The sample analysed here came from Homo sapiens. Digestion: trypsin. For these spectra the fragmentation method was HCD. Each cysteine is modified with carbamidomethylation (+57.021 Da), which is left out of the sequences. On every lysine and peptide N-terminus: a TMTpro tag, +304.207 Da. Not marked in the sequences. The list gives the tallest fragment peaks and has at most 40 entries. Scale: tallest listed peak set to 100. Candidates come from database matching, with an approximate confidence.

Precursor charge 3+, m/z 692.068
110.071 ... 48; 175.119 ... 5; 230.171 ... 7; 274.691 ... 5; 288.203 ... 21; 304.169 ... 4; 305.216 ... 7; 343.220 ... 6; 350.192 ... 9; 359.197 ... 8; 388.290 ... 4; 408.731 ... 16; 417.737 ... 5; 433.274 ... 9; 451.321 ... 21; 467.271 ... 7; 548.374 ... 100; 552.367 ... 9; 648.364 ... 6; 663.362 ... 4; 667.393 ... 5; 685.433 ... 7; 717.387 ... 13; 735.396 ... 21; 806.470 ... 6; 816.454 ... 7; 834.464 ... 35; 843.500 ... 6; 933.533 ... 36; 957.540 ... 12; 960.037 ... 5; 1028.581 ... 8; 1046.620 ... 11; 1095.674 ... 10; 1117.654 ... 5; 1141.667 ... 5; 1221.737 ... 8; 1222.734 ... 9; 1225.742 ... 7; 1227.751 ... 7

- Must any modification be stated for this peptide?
  No modifications to list.

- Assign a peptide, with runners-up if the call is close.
  QGGTSVVIANGTHPK (secure)

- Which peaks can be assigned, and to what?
  y2 (548.374), immonium H (110.071), b7 (933.533), b6 (834.464), y1 (451.321), b5 (735.396), b5-18 (717.387), y6 (957.540), b8 (1046.620), b1 (433.274), y9-18 (1222.734), y7 (1028.581), y3 (685.433), b6-18 (816.454), whole tag (305.216), y5 (843.500), b4 (648.364), y3^2 (343.220), a6 (806.470), b9 (1117.654), y8 (1141.667), y2^2 (274.691)

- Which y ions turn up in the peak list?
  y1, y2, y3, y5, y6, y7 and y8.

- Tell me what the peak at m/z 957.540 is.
  The identity of the m/z 957.540 peak is y6: the last 6 residues (NGTHPK), charge 1+.

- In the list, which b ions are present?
  b1, b4, b5, b6, b7, b8 and b9.

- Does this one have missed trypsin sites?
  Count: 0.